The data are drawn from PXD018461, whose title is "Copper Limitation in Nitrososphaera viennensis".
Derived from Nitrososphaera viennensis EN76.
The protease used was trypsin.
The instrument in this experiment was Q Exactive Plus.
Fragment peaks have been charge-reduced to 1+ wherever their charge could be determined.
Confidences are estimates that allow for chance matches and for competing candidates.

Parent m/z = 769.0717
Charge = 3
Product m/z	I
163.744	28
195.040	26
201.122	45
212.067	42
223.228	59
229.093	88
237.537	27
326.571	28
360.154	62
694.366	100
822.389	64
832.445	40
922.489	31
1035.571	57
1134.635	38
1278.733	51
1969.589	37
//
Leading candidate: NNNSIVAPFDVVLLDYRMPK [0.90]
Modifications: none
Error: -0.2 ppm
Share of listed intensity explained: 61%
Bonds covered: 6 of 19
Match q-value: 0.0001
Organism: Nitrososphaera viennensis
Precursor neutral mass: 2304.193 Da
Peaks accounted for: 694.366: y5; 922.489: y7 +LD; 1035.571: y8 +L; 1134.635: y9 +V; 832.445: y14++; 229.093: b2 +NN; 212.067: b2-NH3; 201.122: SI internal; 360.154: PFD internal